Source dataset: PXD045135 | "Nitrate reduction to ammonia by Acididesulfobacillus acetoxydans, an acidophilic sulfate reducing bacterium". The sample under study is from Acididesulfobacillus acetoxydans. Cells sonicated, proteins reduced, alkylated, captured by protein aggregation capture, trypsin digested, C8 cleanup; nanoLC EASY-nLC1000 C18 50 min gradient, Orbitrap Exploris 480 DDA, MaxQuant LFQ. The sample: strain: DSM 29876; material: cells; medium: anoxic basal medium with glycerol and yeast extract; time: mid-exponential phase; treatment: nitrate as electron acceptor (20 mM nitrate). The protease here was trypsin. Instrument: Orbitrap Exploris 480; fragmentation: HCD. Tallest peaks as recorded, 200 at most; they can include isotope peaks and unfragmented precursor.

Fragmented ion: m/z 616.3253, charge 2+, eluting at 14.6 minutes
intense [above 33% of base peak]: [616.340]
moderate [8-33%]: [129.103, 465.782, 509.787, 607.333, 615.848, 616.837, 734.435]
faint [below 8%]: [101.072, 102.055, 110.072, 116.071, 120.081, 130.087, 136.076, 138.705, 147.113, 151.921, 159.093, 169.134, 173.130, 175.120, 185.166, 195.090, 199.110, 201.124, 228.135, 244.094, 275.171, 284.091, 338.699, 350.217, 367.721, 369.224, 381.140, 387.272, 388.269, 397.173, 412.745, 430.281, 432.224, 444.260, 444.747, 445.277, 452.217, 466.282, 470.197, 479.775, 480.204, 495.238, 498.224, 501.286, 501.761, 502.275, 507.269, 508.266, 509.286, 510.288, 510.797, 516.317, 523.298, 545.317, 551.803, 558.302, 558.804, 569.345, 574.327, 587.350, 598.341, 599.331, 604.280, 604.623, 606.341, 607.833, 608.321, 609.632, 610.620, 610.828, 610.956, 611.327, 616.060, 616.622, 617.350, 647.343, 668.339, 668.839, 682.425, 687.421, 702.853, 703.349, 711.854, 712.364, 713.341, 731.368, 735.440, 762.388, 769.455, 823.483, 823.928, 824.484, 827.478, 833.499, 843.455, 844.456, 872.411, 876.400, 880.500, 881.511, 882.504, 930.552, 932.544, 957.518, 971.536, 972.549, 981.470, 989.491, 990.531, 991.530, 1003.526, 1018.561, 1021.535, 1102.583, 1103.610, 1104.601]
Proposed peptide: EGDPVKVFNAR
How sure: secure, 99%
Modifications: none | Chemical formula: C54H86N16O17 | Theoretical neutral mass: 1230.6357 Da | Mass error: +0.3 ppm | Intensity explained: 21% | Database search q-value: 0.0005 | Measured neutral mass: 1230.636 Da | Residues the ladder does not order: F8-A10
Peak annotations:
mz,ion
465.782,y8^2
734.435,y6
607.333,precursor-H2O^2
606.341,y5
175.120,y1
507.269,y4
466.282,y8^2 iso1
607.833,precursor-H2O^2 iso1
930.552,y8
551.803,y10^2
833.499,y7
735.440,y6 iso1
523.298,y9^2
367.721,y6^2
1102.583,y10
381.140,b4-H2O
498.224,b5
120.081,immonium F
432.224,int VFNA
284.091,b3-H2O
480.204,b5-H2O
102.055,a1
Probable co-eluting peptide: LVHGHIADLVR [z=2] - b3 350.217, y3 387.272, y7 823.483, b8 843.455, y8 880.500